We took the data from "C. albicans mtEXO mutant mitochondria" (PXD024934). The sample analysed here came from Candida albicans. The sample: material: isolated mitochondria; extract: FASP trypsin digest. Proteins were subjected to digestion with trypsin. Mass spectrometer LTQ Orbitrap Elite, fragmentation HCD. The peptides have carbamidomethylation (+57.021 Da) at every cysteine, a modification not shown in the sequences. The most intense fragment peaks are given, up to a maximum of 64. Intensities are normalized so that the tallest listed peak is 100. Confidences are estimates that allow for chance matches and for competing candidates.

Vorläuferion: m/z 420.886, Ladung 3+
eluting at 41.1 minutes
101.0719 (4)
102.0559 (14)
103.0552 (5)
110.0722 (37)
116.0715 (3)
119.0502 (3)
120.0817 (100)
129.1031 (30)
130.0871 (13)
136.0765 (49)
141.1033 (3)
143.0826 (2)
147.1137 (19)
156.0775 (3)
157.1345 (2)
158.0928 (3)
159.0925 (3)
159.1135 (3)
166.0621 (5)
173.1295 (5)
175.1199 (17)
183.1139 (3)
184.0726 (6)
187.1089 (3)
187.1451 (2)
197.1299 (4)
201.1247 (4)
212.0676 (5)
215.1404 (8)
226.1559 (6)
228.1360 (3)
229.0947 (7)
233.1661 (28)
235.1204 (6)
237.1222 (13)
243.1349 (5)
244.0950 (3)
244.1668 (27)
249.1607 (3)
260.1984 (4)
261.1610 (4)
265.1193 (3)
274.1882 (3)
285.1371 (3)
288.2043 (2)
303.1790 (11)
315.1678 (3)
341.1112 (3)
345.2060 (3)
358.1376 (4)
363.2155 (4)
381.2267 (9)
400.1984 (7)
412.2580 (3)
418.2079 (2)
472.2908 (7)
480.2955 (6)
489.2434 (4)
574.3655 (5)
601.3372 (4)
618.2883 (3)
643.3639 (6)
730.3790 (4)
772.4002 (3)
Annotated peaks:
102.06,imm. E
110.07,imm. H
120.08,imm. F
129.10,y(1)-H2O
130.09,y(1)-NH3
136.08,imm. Y
147.11,y(1)
226.16,y(2)-H2O
228.14,int IN
229.09,int NN
233.17,a(2)
235.12,int HP
244.10,int NE
244.17,y(2)
261.16,b(2)
358.14,int NNE
363.22,y(3)-H2O
381.23,y(3)
400.20,int YVH
480.30,y(4)
489.24,b(4)
618.29,b(5)
643.36,y(5)
772.40,y(6)
Assignment: FINNEYVHPK [almost certain]
Modifications: none | Cleavages seen: 7 of 9 | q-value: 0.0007 | Protein: Aldehyde dehydrogenase (NAD(P)(+)) (ALD5, A0A1D8PGT5) | Measured neutral mass: 1259.636 Da